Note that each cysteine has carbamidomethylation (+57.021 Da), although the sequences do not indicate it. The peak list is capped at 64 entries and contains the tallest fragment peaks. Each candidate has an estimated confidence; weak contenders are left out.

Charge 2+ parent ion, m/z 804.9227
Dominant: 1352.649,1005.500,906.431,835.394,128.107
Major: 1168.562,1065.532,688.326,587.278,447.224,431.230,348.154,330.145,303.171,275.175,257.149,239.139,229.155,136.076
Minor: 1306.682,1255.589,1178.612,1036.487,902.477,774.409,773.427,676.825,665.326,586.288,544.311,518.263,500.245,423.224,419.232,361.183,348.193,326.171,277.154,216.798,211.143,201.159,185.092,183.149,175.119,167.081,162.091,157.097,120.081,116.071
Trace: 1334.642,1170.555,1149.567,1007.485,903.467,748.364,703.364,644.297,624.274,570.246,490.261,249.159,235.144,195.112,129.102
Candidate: [Delta:H(2)C(2)]-IYQIYEGTAQIQR (leaning, 80%)
Measured neutral mass: 1607.831 Da
Peaks accounted for: imm(Y) (136.076); y1 (175.119); a2 (275.175); b2 (303.171); b3 (431.230); b4 (544.311); y7 (773.427); y8 (902.477); b9 (1065.532); y10 (1178.612); b11 (1306.682)

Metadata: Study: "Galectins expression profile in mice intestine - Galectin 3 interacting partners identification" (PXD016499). Organism(s): Mus musculus. Experimental condition: strain: C57BL/6; material: jejunum enterocytes. Protease for the digest: trypsin. Fragmentation used: HCD.